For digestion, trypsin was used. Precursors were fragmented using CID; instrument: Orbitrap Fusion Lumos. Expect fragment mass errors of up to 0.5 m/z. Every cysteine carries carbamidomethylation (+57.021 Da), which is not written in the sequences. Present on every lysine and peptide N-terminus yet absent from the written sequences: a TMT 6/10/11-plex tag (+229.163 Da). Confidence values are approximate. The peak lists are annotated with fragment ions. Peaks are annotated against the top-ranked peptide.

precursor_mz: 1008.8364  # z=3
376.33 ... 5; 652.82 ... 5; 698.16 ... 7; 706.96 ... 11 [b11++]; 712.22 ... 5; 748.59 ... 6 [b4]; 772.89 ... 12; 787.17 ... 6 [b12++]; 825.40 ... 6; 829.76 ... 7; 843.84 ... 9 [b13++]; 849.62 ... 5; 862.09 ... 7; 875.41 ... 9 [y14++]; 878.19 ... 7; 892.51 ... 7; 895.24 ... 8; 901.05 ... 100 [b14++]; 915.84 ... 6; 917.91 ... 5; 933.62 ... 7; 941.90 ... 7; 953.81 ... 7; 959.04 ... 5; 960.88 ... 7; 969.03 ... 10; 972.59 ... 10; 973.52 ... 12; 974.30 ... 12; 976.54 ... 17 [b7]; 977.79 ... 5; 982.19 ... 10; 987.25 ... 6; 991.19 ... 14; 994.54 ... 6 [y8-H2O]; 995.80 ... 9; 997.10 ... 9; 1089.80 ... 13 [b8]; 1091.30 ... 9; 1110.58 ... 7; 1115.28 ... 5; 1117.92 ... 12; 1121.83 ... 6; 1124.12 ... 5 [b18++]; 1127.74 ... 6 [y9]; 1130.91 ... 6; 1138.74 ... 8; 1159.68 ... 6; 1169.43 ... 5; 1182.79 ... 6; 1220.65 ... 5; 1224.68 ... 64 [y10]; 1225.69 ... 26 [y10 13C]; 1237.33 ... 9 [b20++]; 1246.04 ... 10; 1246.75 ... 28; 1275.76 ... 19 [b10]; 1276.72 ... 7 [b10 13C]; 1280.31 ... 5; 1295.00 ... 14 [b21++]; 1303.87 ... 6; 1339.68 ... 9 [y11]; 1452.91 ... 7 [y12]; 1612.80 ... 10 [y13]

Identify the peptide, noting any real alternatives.
  LYEIGGNIGEHCLDPDAYILDVYR (very high, 99%)

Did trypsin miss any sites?
No site was missed.

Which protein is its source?
Rho GTPase-activating protein 28 (ARHGAP28, Q9P2N2), residues 691 to 714.

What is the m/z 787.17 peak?
m/z: 787.17 | Ion: b12++ | Description: the first 12 residues (LYEIGGNIGEHC), charge 2+

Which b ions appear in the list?
b4, b7, b8, b10, b11, b12, b13, b14, b18, b20 and b21.